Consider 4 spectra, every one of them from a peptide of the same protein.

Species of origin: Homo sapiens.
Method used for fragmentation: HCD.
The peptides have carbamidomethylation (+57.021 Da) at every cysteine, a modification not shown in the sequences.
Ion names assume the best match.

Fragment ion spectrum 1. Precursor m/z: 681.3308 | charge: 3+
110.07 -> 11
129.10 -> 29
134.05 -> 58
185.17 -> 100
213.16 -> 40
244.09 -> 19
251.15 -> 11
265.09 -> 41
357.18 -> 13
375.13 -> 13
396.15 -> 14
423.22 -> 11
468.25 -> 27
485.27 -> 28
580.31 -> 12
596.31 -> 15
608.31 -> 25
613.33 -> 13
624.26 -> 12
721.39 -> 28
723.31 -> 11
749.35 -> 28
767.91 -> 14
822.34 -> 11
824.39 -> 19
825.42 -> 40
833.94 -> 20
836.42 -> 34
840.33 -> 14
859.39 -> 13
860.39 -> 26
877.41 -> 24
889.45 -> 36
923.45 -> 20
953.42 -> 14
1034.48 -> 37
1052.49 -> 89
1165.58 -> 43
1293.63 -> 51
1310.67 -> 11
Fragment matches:
a2: 185.17
b9: 1052.49
y1: 134.05
b11: 1293.63
b10: 1165.58
y2: 265.09
b14^2: 825.42
b2: 213.16
b9-H2O: 1034.48
b15^2: 889.45
b7: 836.42
y6: 749.35
b6: 721.39
int(QKLD): 485.27
y7-NH3: 860.39
b5: 608.31
y7: 877.41
b8: 923.45
int(DQ): 244.09
b13^2: 767.91
int(EEH): 396.15
int(LDQ): 357.18
y7-H2O: 859.39
y3-H2O: 375.13
a5: 580.31
int(HL): 251.15
immonium H: 110.07
Match: LVEEHLDSEIQKLDQMD, 0.99

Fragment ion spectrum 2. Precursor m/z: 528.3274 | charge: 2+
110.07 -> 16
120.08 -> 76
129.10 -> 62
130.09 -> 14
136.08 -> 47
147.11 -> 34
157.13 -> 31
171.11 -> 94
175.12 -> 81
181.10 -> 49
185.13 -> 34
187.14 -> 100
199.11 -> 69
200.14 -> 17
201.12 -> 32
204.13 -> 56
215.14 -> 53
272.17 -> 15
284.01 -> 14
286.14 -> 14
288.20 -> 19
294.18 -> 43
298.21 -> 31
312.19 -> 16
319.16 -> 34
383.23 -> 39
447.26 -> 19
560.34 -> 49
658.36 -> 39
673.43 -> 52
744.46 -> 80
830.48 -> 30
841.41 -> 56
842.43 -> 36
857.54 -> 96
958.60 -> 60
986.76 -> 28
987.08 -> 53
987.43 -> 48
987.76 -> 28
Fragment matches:
int(TL-CO): 187.14
y8: 857.54
a2: 171.11
y7: 744.46
b2: 199.11
y1-H2O: 129.10
y9: 958.60
y2: 204.13
int(TL): 215.14
y6: 673.43
y5: 560.34
b2-H2O: 181.10
b3-H2O: 294.18
b4: 383.23
y3: 319.16
int(LA): 185.13
y1: 147.11
int(LA-CO): 157.13
int(LAL): 298.21
y4: 447.26
b3: 312.19
y1-NH3: 130.09
Match: PTLALLKDGK, 0.99

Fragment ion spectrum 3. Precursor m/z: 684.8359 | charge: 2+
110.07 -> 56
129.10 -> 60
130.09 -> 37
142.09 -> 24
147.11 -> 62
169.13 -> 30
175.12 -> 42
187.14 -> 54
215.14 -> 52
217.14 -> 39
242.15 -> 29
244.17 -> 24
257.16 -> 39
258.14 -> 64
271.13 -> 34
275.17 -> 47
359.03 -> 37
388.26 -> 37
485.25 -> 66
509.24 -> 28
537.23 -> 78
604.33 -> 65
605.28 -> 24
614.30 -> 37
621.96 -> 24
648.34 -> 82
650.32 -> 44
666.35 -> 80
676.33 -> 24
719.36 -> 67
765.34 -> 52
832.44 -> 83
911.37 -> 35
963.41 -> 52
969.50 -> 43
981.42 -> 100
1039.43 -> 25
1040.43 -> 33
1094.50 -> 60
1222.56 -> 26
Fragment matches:
b8: 981.42
y7: 832.44
b4: 537.23
y6: 719.36
y8^2: 485.25
y5: 604.33
y2-NH3: 258.14
y1: 147.11
y1-H2O: 129.10
b9: 1094.50
immonium H: 110.07
b6: 765.34
b8-H2O: 963.41
y2: 275.17
b5: 650.32
y8: 969.50
y2-H2O: 257.16
y10^2: 614.30
y1-NH3: 130.09
y3: 388.26
b2: 271.13
int(IQ): 242.15
a4: 509.24
b10: 1222.56
precursor-NH3^2: 676.33
b1: 142.09
Match: (ac)-VEEHLDSEIQK, 0.99

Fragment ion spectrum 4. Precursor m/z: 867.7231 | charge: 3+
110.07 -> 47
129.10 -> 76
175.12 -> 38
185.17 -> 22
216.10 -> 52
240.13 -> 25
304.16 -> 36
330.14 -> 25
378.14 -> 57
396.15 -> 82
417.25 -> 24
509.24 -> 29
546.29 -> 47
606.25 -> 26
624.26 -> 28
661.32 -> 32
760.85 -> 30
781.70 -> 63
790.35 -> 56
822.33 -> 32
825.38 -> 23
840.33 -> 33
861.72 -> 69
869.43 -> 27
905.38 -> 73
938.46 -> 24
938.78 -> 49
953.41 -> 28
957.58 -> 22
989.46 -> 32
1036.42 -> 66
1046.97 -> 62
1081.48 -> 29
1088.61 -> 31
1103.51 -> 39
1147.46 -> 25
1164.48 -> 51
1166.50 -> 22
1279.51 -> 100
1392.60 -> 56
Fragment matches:
y10: 1279.51
b3: 396.15
y7: 905.38
precursor-H2O^3: 861.72
y8: 1036.42
y19^3: 781.70
y17^2: 1046.97
b3-H2O: 378.14
y6: 790.35
y11: 1392.60
y9: 1164.48
immonium H: 110.07
y4: 546.29
y18^2: 1103.51
y1: 175.12
y2: 304.16
b7: 840.33
y16^2: 989.46
y5: 661.32
b7-H2O: 822.33
y12^2: 760.85
b9: 1081.48
b4: 509.24
b5: 624.26
b8: 953.41
b5-H2O: 606.25
y9-NH3: 1147.46
y3: 417.25
Match: EEHLDSEIQKLDQMDEDELER, 0.99

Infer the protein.
Thioredoxin domain-containing protein 9 (TXNDC9, O14530).

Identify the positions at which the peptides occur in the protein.
LVEEHLDSEIQKLDQMD (24-40), VEEHLDSEIQK (25-35), EEHLDSEIQKLDQMDEDELER (26-46), PTLALLKDGK (144-153).

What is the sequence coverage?
Covered residues: 33/226 (15%).